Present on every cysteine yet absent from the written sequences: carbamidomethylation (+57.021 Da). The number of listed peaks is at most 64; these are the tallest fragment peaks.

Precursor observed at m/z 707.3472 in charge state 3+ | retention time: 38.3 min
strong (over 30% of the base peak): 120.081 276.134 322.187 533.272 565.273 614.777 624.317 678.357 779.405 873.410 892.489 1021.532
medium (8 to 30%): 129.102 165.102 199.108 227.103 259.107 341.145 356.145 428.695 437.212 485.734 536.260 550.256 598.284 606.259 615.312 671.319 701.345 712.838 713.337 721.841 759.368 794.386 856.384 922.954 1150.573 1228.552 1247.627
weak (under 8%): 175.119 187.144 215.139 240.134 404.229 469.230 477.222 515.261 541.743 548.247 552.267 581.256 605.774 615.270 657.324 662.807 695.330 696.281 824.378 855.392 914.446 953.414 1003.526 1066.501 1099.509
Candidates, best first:
  FQKEPENPEELTIQDFR (confident, 99%)
Chemical formula: C94H142N24O32 | Monoisotopic mass: 2119.0222 Da | Precursor error: -1.1 ppm | Cleavages seen: 14 of 16 | Neutral mass: 2119.020 Da | Stretches of unproven order: F1-Q2, P5-E6
Assignments: 120.081 (imm. F); 175.119 (y1); 187.144 (int(LT-CO)); 199.108 (int(EP-CO)); 215.139 (int(LT)); 227.103 (int(EP)); 259.107 (b2-NH3); 276.134 (b2); 322.187 (y2); 341.145 (int(PEN)); 356.145 (int(EPE)); 404.229 (b3); 428.695 (b7-NH3^2); 437.212 (y3); 469.230 (int(PEEL)); 477.222 (b8-NH3^2); 485.734 (b8^2); 515.261 (b4-H2O); 533.272 (b4); 541.743 (b9-NH3^2); 548.247 (y4-NH3); 550.256 (b9^2); 565.273 (y4); 605.774 (b10-H2O^2); 606.259 (b10-NH3^2); 614.777 (b10^2); 615.312 (y10-H2O^2); 624.317 (y10^2); 662.807 (b11-NH3^2); 671.319 (b11^2); 678.357 (y5); 696.281 (int(PENPEE)); 701.345 (precursor-H2O^3); 712.838 (b12-H2O^2); 713.337 (b12-NH3^2); 721.841 (b12^2); 759.368 (b6); 779.405 (y6); 794.386 (y13^2); 855.392 (b7-H2O); 856.384 (b7-NH3); 873.410 (b7); 892.489 (y7); 914.446 (y15-NH3^2); 922.954 (y15^2); 1003.526 (y8-H2O); 1021.532 (y8); 1099.509 (b9); 1150.573 (y9); 1228.552 (b10); 1247.627 (y10)

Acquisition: Sample details: run type: standard. Fragment ions were generated by HCD. Material: synthetic peptides.